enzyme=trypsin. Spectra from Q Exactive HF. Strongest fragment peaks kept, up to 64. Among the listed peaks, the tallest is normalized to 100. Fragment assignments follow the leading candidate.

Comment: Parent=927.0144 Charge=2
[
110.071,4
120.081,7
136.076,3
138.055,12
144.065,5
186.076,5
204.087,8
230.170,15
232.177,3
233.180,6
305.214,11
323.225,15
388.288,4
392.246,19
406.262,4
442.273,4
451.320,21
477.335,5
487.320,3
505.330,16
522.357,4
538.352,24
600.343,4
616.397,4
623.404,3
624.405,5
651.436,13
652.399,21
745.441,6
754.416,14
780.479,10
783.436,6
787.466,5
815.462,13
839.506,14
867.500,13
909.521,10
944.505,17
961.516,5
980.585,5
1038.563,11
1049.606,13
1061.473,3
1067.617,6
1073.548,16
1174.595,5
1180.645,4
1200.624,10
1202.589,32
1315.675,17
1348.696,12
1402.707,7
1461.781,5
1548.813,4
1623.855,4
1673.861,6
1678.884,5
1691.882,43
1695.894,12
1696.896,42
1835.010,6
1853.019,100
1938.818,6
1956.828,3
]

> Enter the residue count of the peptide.
Peptide length = 10 residues.

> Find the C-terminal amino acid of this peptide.
Lysine [K].

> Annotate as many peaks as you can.
451.320 = y1 | 538.352 = y2 | 651.436 = y3 | 780.479 = y4 | 909.521 = y5 | 1038.563 = y6 | 1348.696 = y8 | 1461.781 = y9 | 392.246 = b1 | 505.330 = b2 | 652.399 = b3 | 815.462 = b4 | 944.505 = b5 | 1073.548 = b6 | 1202.589 = b7 | 1315.675 = b8 | 1402.707 = b9 | 487.320 = b2-H2O | 477.335 = a2 | 624.405 = a3 | 787.466 = a4 | 1174.595 = a7 | 1853.019 = p | 120.081 = Imm-F | 136.076 = Imm-Y | 305.214 = whole tag

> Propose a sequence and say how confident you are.
[TMTpro]-SIFYEEEISK[TMTpro], probability 99%

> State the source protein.
Serine/threonine-protein kinase MRCK alpha (Cdc42bpa, O54874), residues 697 to 706.

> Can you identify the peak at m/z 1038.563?
m/z 1038.563 corresponds to y6, i.e. the last 6 residues (EEEISK), charge 1+.